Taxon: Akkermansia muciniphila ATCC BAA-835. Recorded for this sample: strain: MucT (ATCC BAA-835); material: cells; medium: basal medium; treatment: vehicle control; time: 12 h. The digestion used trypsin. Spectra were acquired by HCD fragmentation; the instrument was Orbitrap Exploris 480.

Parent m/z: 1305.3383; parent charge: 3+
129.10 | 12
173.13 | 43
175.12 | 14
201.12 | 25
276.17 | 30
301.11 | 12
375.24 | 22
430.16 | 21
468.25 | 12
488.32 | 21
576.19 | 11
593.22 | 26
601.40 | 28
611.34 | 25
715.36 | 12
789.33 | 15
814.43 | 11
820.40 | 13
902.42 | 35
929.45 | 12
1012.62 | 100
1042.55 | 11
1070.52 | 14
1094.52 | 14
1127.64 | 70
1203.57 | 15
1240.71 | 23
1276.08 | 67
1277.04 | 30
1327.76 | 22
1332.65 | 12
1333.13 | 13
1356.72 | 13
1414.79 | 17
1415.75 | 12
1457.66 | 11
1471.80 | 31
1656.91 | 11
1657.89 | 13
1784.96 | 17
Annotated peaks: 173.13 int LS-CO, 175.12 y1, 201.12 int LS, 276.17 y2, 301.11 b3, 375.24 y3, 430.16 b4, 488.32 y4, 576.19 b5-NH3, 593.22 b5, 601.40 y5, 611.34 int PVLSVD, 715.36 int PQWGFV, 789.33 b7, 902.42 b8, 1012.62 y9, 1070.52 b10-H2O, 1127.64 y10, 1327.76 y12, 1414.79 y13, 1471.80 y14, 1656.91 y16, 1784.96 y18
Matches: {"NGEEYPVLSVDPQWGFVVIGAGQGSSIDPNTVLLVTR": 0.99}
Modifications: none | Mass error: +0.8 ppm | Explained intensity: 68% | Backbone bonds with an ion: 17 of 36 | Protein match: Uncharacterized protein (Amuc_1230, B2URH0) | Protein positions: 186-222 | Precursor neutral mass: 3912.993 Da | Order not fixed by the main ion series: N1-E3, P6-V7, S9-I19, G20-A21, G22-Q23, S26-I27, P29-V32